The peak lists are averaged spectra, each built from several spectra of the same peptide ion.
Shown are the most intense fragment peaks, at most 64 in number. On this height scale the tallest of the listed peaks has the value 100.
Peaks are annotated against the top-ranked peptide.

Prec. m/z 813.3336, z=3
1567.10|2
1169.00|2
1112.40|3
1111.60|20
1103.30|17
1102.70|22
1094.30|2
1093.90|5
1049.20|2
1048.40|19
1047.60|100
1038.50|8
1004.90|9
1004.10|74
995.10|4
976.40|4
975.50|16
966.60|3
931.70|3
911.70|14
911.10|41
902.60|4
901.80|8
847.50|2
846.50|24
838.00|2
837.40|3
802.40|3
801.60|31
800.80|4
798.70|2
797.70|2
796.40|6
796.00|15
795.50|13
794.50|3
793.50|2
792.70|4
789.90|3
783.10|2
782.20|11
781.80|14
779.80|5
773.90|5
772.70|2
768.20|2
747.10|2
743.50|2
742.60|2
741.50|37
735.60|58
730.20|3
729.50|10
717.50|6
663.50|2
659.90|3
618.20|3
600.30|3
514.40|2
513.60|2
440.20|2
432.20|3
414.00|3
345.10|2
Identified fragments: 345.10 = b3 | 432.20 = b4 | 440.20 = y3 | 600.30 = b6-H2O | 618.20 = b6 | 659.90 = y10++ | 717.50 = y11++ | 730.20 = b7-NH3 | 735.60 = y18-H2O+++ | 741.50 = y18+++ or b13-H2O++ | 781.80 = y12++ | 837.40 = y13-H2O++ | 846.50 = y13++ | 901.80 = y14-H2O++ | 911.10 = y14++ | 975.50 = y15++ | 1004.10 = y16++ | 1038.50 = y17-H2O++ | 1047.60 = y17++ | 1102.70 = y18-H2O++ | 1103.30 = b10-NH3 or y18-NH3++ | 1111.60 = y18++ | 1169.00 = y19++
Plausible peptides:
1. TDQSGEEEEDYESEEQIQHR, probability 99%
Elemental formula: C97H144N28O46 | Calculated monoisotopic mass: 2436.9789 Da | Bonds covered: 11 of 19 | Protein match: Ubiquinone biosynthesis protein COQ9, mitochondrial (Coq9, Q68FT1)

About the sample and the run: Sample species: Rattus norvegicus. Fragmentation | CID. Fragments were measured at unit resolution, so match them within 0.5 m/z.